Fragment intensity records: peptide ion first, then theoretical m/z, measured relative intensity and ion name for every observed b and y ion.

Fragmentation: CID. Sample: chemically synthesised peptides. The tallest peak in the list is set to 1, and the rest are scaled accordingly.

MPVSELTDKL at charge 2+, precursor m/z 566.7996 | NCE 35
(229.101 | 0.05) "b2+"
(260.197 | 0.07) "y2+"
(295.181 | 0.01) "y5++"
(328.169 | 0.30) "b3+"
(375.224 | 0.05) "y3+"
(403.219 | 0.01) "y7++"
(415.201 | 0.04) "b4+"
(452.753 | 0.05) "y8++"
(476.271 | 0.12) "y4+"
(501.252 | 1.00) "b9++"
(501.279 | 1.00) "y9++"
(544.244 | 0.16) "b5+"
(589.356 | 0.11) "y5+"
(657.328 | 0.12) "b6+"
(718.398 | 0.09) "y6+"
(758.375 | 0.08) "b7+"
(805.430 | 0.45) "y7+"
(873.402 | 0.27) "b8+"
(904.499 | 0.25) "y8+"
(1001.497 | 0.47) "b9+"
(1001.551 | 0.47) "y9+"

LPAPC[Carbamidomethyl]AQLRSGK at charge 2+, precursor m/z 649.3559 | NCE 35
(204.134 | 0.01) "y2+"
(211.144 | 0.05) "b2+"
(282.181 | 0.06) "b3+"
(291.166 | 0.02) "y3+"
(379.234 | 0.01) "b4+"
(380.227 | 0.01) "y7++"
(447.267 | 0.05) "y4+"
(460.243 | 0.04) "y8++"
(504.276 | 0.02) "b9++"
(508.769 | 1.00) "y9++"
(539.265 | 0.01) "b5+"
(544.287 | 0.33) "y10++"
(547.792 | 0.02) "b10++"
(560.352 | 0.06) "y5+"
(576.303 | 0.03) "b11++"
(592.814 | 0.53) "y11++"
(610.302 | 0.02) "b6+"
(688.410 | 0.05) "y6+"
(738.360 | 0.02) "b7+"
(759.447 | 0.07) "y7+"
(851.444 | 0.02) "b8+"
(919.478 | 0.05) "y8+"
(1007.545 | 0.03) "b9+"
(1016.531 | 0.40) "y9+"
(1087.568 | 0.13) "y10+"
(1094.578 | 0.01) "b10+"
(1151.599 | 0.03) "b11+"
(1184.620 | 0.01) "y11+"

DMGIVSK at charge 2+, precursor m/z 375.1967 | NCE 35
(147.113 | 0.01) "y1+"
(223.652 | 0.01) "y4++"
(234.145 | 0.05) "y2+"
(247.075 | 0.30) "b2+"
(304.096 | 0.03) "b3+"
(317.683 | 0.02) "y6++"
(333.213 | 0.13) "y3+"
(417.180 | 0.07) "b4+"
(446.297 | 0.02) "y4+"
(503.319 | 1.00) "y5+"
(516.249 | 0.02) "b5+"
(603.281 | 0.01) "b6+"
(634.359 | 0.01) "y6+"

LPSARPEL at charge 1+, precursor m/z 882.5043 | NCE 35
(298.176 | 0.03) "b3+"
(358.197 | 0.07) "y3+"
(369.213 | 0.03) "b4+"
(514.298 | 0.03) "y4+"
(525.314 | 0.75) "b5+"
(585.336 | 0.09) "y5+"
(622.367 | 0.04) "b6+"
(672.367 | 0.28) "y6+"
(751.410 | 0.71) "b7+"
(769.420 | 1.00) "y7+"

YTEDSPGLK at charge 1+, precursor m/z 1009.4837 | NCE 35
(317.218 | 0.04) "y3+"
(394.161 | 0.02) "b3+"
(414.271 | 1.00) "y4+"
(501.303 | 0.81) "y5+"
(509.188 | 0.02) "b4+"
(596.220 | 0.05) "b5+"
(616.330 | 0.27) "y6+"
(693.273 | 0.02) "b6+"
(745.373 | 0.13) "y7+"
(750.294 | 0.04) "b7+"
(846.420 | 0.09) "y8+"
(863.378 | 0.36) "b8+"

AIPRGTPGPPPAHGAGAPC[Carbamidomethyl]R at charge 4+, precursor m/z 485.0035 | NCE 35
(168.078 | 0.01) "y2++"
(175.119 | 0.01) "y1+"
(185.128 | 0.48) "b2+"
(216.605 | 0.01) "y3++"
(248.156 | 0.01) "b5++"
(252.123 | 0.01) "y4++"
(275.798 | 0.01) "y8+++"
(282.181 | 0.01) "b3+"
(298.679 | 0.04) "b6++"
(316.153 | 0.01) "y6++"
(335.150 | 0.01) "y2+"
(344.663 | 0.01) "y7++"
(347.206 | 0.01) "b7++"
(364.179 | 0.01) "y11+++"
(375.716 | 0.18) "b8++"
(396.529 | 0.61) "y12+++"
(413.193 | 0.01) "y8++"
(415.537 | 0.05) "y13+++"
(417.232 | 0.01) "b13+++"
(424.243 | 0.16) "b9++"
(432.202 | 0.07) "y3+"
(436.239 | 0.01) "b14+++"
(438.282 | 0.01) "b4+"
(447.888 | 1.00) "y14+++"
(459.918 | 0.01) "b15+++"
(472.769 | 0.05) "b10++"
(478.925 | 0.04) "b16+++"
(481.570 | 0.01) "y15+++"
(495.304 | 0.01) "b5+"
(497.238 | 0.02) "y10++"
(500.577 | 0.01) "y16+++"
(502.604 | 0.01) "b17+++"
(503.239 | 0.02) "y4+"
(545.764 | 0.50) "y11++"
(552.611 | 0.02) "y17+++"
(556.814 | 0.02) "b12++"
(560.261 | 0.01) "y5+"
(594.291 | 0.36) "y12++"
(596.352 | 0.25) "b6+"
(622.657 | 0.13) "y19+++"
(622.801 | 0.13) "y13++"
(625.344 | 0.01) "b13++"
(631.298 | 0.01) "y6+"
(653.854 | 0.02) "b14++"
(671.328 | 0.20) "y14++"
(688.320 | 0.01) "y7+"
(689.373 | 0.01) "b15++"
(693.404 | 0.01) "b7+"
(717.884 | 0.01) "b16++"
(750.362 | 0.16) "y16++"
(750.426 | 0.16) "b8+"
(753.402 | 0.01) "b17++"
(801.929 | 0.01) "b18++"
(828.413 | 0.01) "y17++"
(881.944 | 0.01) "b19++"

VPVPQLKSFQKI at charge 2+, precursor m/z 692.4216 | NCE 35
(197.128 | 0.01) "b2+"
(260.197 | 0.05) "y2+"
(296.197 | 0.14) "b3+"
(375.729 | 0.01) "y6++"
(388.255 | 0.02) "y3+"
(393.250 | 0.01) "b4+"
(425.263 | 0.01) "b8++"
(432.271 | 0.01) "y7++"
(496.300 | 0.01) "y8++"
(521.308 | 0.02) "b5+"
(535.324 | 0.05) "y4+"
(544.827 | 0.80) "y9++"
(562.827 | 0.02) "b10++"
(594.361 | 0.18) "y10++"
(622.356 | 0.07) "y5+"
(626.874 | 1.00) "b11++"
(634.392 | 0.06) "b6+"
(642.887 | 0.29) "y11++"
(750.451 | 0.04) "y6+"
(762.487 | 0.06) "b7+"
(849.519 | 0.01) "b8+"
(863.535 | 0.04) "y7+"
(991.594 | 0.02) "y8+"
(996.588 | 0.04) "b9+"
(1088.646 | 0.53) "y9+"
(1124.646 | 0.14) "b10+"
(1187.715 | 0.04) "y10+"
(1252.741 | 0.01) "b11+"
(1284.767 | 0.01) "y11+"

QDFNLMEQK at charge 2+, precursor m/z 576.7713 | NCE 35
(244.093 | 0.10) "b2+"
(268.131 | 0.01) "y4++"
(275.171 | 0.23) "y2+"
(324.673 | 0.01) "y5++"
(381.694 | 0.01) "y6++"
(391.161 | 0.06) "b3+"
(404.214 | 0.51) "y3+"
(455.229 | 0.06) "y7++"
(505.204 | 0.06) "b4+"
(512.742 | 0.04) "y8++"
(535.254 | 1.00) "y4+"
(618.288 | 0.06) "b5+"
(648.339 | 0.35) "y5+"
(749.329 | 0.09) "b6+"
(762.381 | 0.28) "y6+"
(878.371 | 0.09) "b7+"
(909.450 | 0.30) "y7+"
(1006.430 | 0.05) "b8+"
(1024.477 | 0.06) "y8+"